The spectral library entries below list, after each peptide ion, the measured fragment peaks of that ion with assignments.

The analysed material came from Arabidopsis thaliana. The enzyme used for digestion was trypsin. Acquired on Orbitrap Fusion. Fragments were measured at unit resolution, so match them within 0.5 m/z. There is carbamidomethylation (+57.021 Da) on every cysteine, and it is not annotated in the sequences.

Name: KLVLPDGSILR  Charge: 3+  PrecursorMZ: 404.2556
120.20 381
129.17 410
130.06 185
136.08 158
146.98 233
167.07 153
169.12 129
171.04 313
173.14 194
174.02 185
175.08 770 y1
183.13 193
185.05 191
197.13 189
199.22 157
201.10 195
213.09 404
214.21 213
220.25 188
225.01 206
226.17 182
227.08 220
232.07 172
237.11 135
242.17 193 b2
244.00 141
251.12 309
256.09 173
259.10 174
260.19 121
261.11 128
270.24 125 y2-H2O
271.18 332
276.31 123 b5++
281.08 168
286.25 166
287.23 150
288.22 608 y2
293.13 199
303.25 140
304.15 166
306.34 128
309.24 156
317.28 150
318.22 198
322.11 177
323.27 349 b3-H2O
324.17 178
327.21 184
330.20 123
332.71 268
334.03 122
335.17 125
339.01 119
341.23 325 b3
342.34 135
344.24 137
353.10 169
354.38 139
355.14 260
359.23 351
361.01 117
365.60 139
366.20 137
383.68 133
386.29 601
387.28 140
388.45 134
394.43 128
401.33 500 y3
411.78 163
423.50 159
426.30 285
427.35 125
434.15 120
436.27 199
438.44 124
440.18 158
454.44 999 b4
473.44 137
488.30 424 y4
512.29 130
517.34 159
527.40 246
540.29 135
545.38 828 y5
546.31 195 y5 M+1
547.28 384
551.39 159 b5
581.36 130
635.32 118
642.42 218
643.43 282
659.51 131
660.37 579 y6
661.51 142 y6 M+1
694.32 196
739.40 251
757.45 178 y7
792.60 172
Est. probability: 0.99

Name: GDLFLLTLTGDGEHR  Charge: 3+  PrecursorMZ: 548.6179
120.23 85 immonium F
129.23 85
136.13 63
156.07 95
158.09 98 y1-NH3
172.99 90 b2
175.05 956 y1
183.06 81
185.32 60
187.18 237
199.10 157
200.07 205
201.13 60
212.73 91
215.17 138
227.18 166
228.10 159
233.13 777
234.15 197
240.24 69
249.04 82
260.41 122
261.17 734
262.06 138
268.13 62 b3-H2O
269.24 72
271.16 999
272.23 136
286.15 161 b3
288.20 159
312.27 102 y2
320.12 69
327.24 119
328.17 91
329.30 83
374.26 160
378.39 76
383.20 60
384.17 128
385.19 103
386.18 158 y7++
387.18 118
394.16 122
395.40 147
396.17 68
397.16 77
405.26 93
412.15 89
413.23 91
423.19 153 y3-H2O
431.32 72
433.38 66
441.37 92 y3
457.28 150
463.31 185
475.36 105
484.30 168
490.87 66
492.96 126
498.25 363 y4
499.50 112
505.12 61
506.31 125
507.44 84
513.35 121
514.24 124
519.25 93
530.34 205
531.36 954
532.36 289
536.33 68
541.25 85
544.44 91
546.04 75
557.32 71
571.32 65
613.27 77 y5
657.52 83
666.40 69
670.38 308 y6
671.27 221
672.26 155
770.58 165
771.33 805 y7
772.33 404 y7 M+1
780.34 66
834.40 135
835.49 383
836.43 141
869.61 248
870.58 131
884.46 334 y8
885.48 206 y8 M+1
982.55 98
983.53 64
985.49 629 y9
986.41 153 y9 M+1
987.57 74
1098.56 119 y10
1099.66 124
Est. probability: 0.99

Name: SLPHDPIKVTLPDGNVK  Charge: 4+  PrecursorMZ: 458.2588
129.03 201
130.17 78
136.08 92
147.09 81 y1
166.08 73
169.11 106
170.99 101
172.02 71
173.04 999 a2
175.11 116
183.14 104 b2-H2O
185.04 103
187.16 129
198.86 80
201.14 149 b2
207.20 80
214.18 85
235.16 305
246.24 75 y2
253.09 81
254.13 66
270.13 95
287.09 80
288.19 171
301.16 79
304.24 117
306.20 70
308.05 73
315.16 460 y6++
323.02 100
323.65 123
326.20 69
332.17 119
336.50 69
339.23 80
343.37 77
350.21 329
351.25 101
355.75 106
358.25 68
360.22 77 y3
366.17 92
367.20 73
380.28 164
382.38 72
384.20 123
385.19 119
386.19 115
387.24 77
395.88 68
412.38 75
413.35 79
414.39 81
417.25 254 y4
420.26 118
422.31 153 y8++
423.29 82
424.55 82
428.22 99
429.43 97
430.82 110
435.40 117
436.60 84
437.28 88
438.44 179
439.25 71
440.29 369
441.37 259
443.62 105
444.75 106 b8++
448.44 71
450.14 80
455.19 89
466.30 88
483.33 125
486.26 89
487.44 192
492.58 79
506.51 76
514.23 78 y5-H2O
532.26 462 y5
533.31 88 y5 M+1
535.59 87
550.31 159 b5
560.33 121
561.37 76
577.31 67
578.36 67
612.32 98 y6-NH3
621.42 70
629.30 676 y6
630.33 165 y6 M+1
654.27 67
688.40 102
689.43 72
742.47 100 y7
760.42 101 b7
843.46 102 y8
888.37 70 b8
942.47 77 y9
Est. probability: 0.99

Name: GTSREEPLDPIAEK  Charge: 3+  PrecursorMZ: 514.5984
129.14 113 y1-H2O
130.15 66
136.04 84
147.06 154 y1
159.08 121 b2
173.05 76
175.05 62
183.09 246
185.00 93
186.11 243
187.07 67
196.24 88
201.08 79
211.21 173
214.17 141
258.20 100
266.09 70 b5++
270.09 83
276.19 148 y2
279.29 323 y5++
282.19 135
298.52 98
300.40 74
307.94 94
312.44 79
315.31 63
316.31 77
321.67 145
326.22 261
327.28 101
336.26 65
338.30 66
341.31 88
347.13 508 y3
356.22 113
361.28 151
364.86 182
369.29 102
370.17 201
379.26 275 b7++
397.28 101
402.34 95
411.26 142
412.79 98
421.68 143
429.26 78
430.22 281
442.11 126
460.36 200 y4
462.48 92
474.16 82
484.45 68
497.29 122
502.22 140
503.17 99
526.24 83
531.26 106 b5
539.26 73 y5-H2O
557.34 999 y5
558.36 275 y5 M+1
559.38 72
582.43 65
599.42 172
600.32 70
602.86 63
615.32 75
625.33 68
630.39 193
632.30 281 a6
633.32 122
642.32 73 b6-H2O
655.42 63 y6-NH3
660.33 896 b6
661.34 335 b6 M+1
662.36 67
668.38 67
672.33 476 y6
673.36 196 y6 M+1
693.20 86
700.45 64
701.43 98
702.46 127
728.43 165
729.36 89
757.32 128 b7
775.38 78
785.44 124 y7
814.48 234
815.45 158
816.50 125
827.38 225
828.45 112
842.40 78
843.42 70
856.48 114
870.45 84 b8
882.54 91 y8
967.41 62 b9-H2O
985.41 331 b9
986.45 125 b9 M+1
Est. probability: 0.99